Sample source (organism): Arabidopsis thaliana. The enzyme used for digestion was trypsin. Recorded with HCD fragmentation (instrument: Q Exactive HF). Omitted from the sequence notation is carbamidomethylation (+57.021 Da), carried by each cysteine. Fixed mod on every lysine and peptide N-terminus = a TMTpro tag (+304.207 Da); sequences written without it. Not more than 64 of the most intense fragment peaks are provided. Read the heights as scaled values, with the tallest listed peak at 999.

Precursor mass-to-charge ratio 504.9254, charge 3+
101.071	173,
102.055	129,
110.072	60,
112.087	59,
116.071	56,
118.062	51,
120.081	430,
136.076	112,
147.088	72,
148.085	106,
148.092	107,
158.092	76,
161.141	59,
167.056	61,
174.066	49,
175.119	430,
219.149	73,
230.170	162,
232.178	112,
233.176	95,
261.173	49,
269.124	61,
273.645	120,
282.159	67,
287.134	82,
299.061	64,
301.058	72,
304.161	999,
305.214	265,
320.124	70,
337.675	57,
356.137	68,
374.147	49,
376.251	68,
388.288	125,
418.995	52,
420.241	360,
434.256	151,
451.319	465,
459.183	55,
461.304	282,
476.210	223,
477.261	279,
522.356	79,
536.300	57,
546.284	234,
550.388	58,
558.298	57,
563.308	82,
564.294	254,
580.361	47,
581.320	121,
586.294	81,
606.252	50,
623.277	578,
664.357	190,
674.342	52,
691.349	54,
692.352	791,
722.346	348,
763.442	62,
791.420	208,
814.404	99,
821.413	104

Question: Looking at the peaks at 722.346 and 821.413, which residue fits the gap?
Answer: Difference 99.067, in line with valine (V) (residue mass 99.068).

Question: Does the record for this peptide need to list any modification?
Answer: Yes. Modification(s): deamidation on N1.

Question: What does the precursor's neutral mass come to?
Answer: The m/z less the proton mass (1.00728), all multiplied by 3, is 1511.754 Da.

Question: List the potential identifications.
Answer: N[Deamidated]GSQVVFGDER, 99%

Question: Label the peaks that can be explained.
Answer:
- 101.071: Imm-Q
- 102.055: Imm-E
- 112.087: Imm-R-NH3
- 120.081: Imm-F
- 158.092: y1-NH3
- 175.119: y1
- 287.134: y2-NH3
- 304.161: y2
- 305.214: cleaved tag
- 320.124: FGD internal
- 420.241: b1
- 459.183: y4-NH3
- 476.210: y4
- 477.261: b2
- 536.300: a3
- 546.284: b3-H2O
- 564.294: b3
- 606.252: y5-NH3
- 623.277: y5
- 664.357: a4
- 674.342: b4-H2O
- 692.352: b4
- 722.346: y6
- 791.420: b5
- 821.413: y7

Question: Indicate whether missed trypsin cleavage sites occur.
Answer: Missed cleavages: none.

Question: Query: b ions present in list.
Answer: b1, b2, b3, b4 and b5.

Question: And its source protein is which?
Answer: Jacalin-related lectin 34 (JAL34, O04310), residues 449 to 459; number of other genes with the same peptide: 3.

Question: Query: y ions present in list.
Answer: y1, y2, y4, y5, y6 and y7.